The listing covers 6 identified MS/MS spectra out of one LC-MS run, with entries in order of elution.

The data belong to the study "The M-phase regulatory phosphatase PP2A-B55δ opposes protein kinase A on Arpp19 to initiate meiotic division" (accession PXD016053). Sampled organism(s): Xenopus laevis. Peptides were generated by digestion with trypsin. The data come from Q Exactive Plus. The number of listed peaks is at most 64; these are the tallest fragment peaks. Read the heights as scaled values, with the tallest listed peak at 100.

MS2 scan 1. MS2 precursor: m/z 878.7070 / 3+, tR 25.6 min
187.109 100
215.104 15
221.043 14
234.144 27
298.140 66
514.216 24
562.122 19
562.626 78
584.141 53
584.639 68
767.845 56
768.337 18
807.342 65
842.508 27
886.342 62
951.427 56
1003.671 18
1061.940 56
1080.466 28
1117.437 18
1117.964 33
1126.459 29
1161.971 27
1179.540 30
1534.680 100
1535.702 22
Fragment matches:
187.109 → a2
1534.680 → y13
298.140 → int PAE
807.342 → y21+++
1061.940 → y18++
767.845 → y13++
951.427 → y8
1117.964 → y19-NH3++
1179.540 → y10
1126.459 → y19++
1080.466 → y9
1161.971 → y20++
234.144 → y2
514.216 → int PAETD
1117.437 → y19-H2O++
215.104 → b2
Sequences that fit:
1. DVPAETDEENPEEVESDKEEESK, probable, 90%
Mods: none
Mass error: +0.1 ppm
Share of listed intensity explained: 66%
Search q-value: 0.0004
Order not shown by the fragments: D1-V2, T6-N10, P11-E13, S16-E21, S22-K23

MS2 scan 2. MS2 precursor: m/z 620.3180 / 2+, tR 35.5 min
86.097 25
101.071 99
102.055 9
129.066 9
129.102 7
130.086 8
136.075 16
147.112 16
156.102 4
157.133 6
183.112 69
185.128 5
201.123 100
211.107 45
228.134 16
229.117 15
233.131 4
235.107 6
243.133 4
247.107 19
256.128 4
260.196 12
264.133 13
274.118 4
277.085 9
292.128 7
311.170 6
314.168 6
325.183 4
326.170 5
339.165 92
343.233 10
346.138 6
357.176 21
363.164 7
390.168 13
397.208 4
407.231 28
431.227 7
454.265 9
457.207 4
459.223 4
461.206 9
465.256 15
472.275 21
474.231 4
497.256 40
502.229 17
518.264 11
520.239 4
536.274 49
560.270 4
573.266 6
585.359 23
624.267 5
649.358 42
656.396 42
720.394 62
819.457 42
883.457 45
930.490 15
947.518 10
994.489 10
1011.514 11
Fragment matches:
201.123 → a2
101.071 → imm Q
339.165 → b3-H2O
720.394 → y6
536.274 → y4
883.457 → y7
211.107 → b2-H2O
819.457 → y7-CH4SO
649.358 → y5
656.396 → y6-CH4SO
497.256 → y8-H2O++
407.231 → y3
86.097 → imm L/I
585.359 → y5-CH4SO
472.275 → y4-CH4SO
357.176 → b3
502.229 → b4-H2O
228.134 → int VQ
136.075 → imm Y
147.112 → y1
229.117 → b2
264.133 → int QY-CO
390.168 → int IEM[Oxidation]
260.196 → y2
518.264 → y4-H2O
1011.514 → y8
947.518 → y8-CH4SO
994.489 → y8-NH3
343.233 → y3-CH4SO
102.055 → a1
461.206 → int AIEM[Oxidation]
277.085 → int EM[Oxidation]
130.086 → y1-NH3
292.128 → int QY
363.164 → int QYA
129.102 → y1-H2O
235.107 → int YA
157.133 → int AI-CO
573.266 → b5-H2O
314.168 → int AIE
185.128 → int AI
243.133 → int IE
520.239 → b4
325.183 → y5++
Sequences that fit:
1. EVQYAIEM[Oxidation]IK, secure, 99%
Mods: oxidation on M8
Mass error: -0.2 ppm
Share of listed intensity explained: 84%
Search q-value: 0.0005
Taxon: Xenopus laevis
Order not shown by the fragments: E1-V2

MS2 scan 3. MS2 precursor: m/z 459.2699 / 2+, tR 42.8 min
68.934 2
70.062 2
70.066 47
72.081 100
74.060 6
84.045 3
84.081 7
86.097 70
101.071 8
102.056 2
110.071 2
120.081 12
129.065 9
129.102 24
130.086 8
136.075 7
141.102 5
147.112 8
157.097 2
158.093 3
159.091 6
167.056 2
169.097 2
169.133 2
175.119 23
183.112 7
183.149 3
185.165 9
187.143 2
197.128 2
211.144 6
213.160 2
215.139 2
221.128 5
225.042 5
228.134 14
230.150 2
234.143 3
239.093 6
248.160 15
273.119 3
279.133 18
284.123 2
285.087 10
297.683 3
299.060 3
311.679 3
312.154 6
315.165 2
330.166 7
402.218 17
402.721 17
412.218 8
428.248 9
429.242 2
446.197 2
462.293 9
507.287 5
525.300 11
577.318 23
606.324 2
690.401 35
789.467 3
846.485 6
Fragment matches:
72.081 → imm V
86.097 → imm L/I
690.401 → y6
129.102 → y1-H2O
577.318 → y5
248.160 → y2
228.134 → b3
462.293 → y4
129.065 → b2
185.165 → int VL-CO
147.112 → y1
130.086 → y1-NH3
101.071 → a2
330.166 → int LDT
84.081 → imm K-NH3
312.154 → int LDT-H2O
846.485 → y8
74.060 → imm T
789.467 → y7
197.128 → int TI-H2O
230.150 → y2-H2O
157.097 → int GV
187.143 → int TI-CO
213.160 → int VL
215.139 → int TI
Sequences that fit:
1. AGVLDTITK, secure, 99%
Mods: none
Mass error: +2.5 ppm
Share of listed intensity explained: 58%
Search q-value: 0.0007
Order not shown by the fragments: T6-I7

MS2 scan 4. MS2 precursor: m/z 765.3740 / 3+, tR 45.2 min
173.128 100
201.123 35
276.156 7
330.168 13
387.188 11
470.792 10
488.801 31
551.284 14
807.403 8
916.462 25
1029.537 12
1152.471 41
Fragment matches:
173.128 → a2
1152.471 → y9
201.123 → b2
916.462 → b8
551.284 → y4
330.168 → b3
1029.537 → b9
387.188 → y3-NH3
807.403 → y6
276.156 → y2
Sequences that fit:
1. SLEITKDEILDDDQQFQEK, probable, 90%
Mods: none
Mass error: +1.8 ppm
Share of listed intensity explained: 86%
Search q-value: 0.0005
Taxon: Xenopus laevis
Order not shown by the fragments: S1-L2, I4-E8, F16-Q17, E18-K19

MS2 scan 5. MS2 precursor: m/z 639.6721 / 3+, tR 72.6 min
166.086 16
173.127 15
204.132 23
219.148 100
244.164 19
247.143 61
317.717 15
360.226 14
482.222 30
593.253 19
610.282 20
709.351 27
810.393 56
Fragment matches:
219.148 → a2
247.143 → b2
810.393 → y7
482.222 → y4
709.351 → y6
204.132 → y2
610.282 → y5
593.253 → y5-NH3
360.226 → b3
Sequences that fit:
1. FVILTTDFGLTVQYDGK, probable, 90%
Mods: none
Mass error: +0.7 ppm
Share of listed intensity explained: 84%
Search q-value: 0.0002
Order not shown by the fragments: F1-V2, L4-L10, Y14-D15, G16-K17

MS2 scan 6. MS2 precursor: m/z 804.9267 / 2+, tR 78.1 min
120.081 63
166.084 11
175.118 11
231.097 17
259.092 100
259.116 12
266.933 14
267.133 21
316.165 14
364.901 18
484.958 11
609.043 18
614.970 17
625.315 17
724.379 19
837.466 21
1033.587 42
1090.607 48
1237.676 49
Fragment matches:
259.092 → b2
120.081 → imm F
1237.676 → y11
1090.607 → y10
1033.587 → y9
837.466 → y7
724.379 → y6
625.315 → y5
231.097 → a2
175.118 → y1
Sequences that fit:
1. EEIFGPVLVAMTFR, secure, 99%
Mods: none
Mass error: +0.4 ppm
Share of listed intensity explained: 74%
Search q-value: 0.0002
Order not shown by the fragments: P6-V7, A10-F13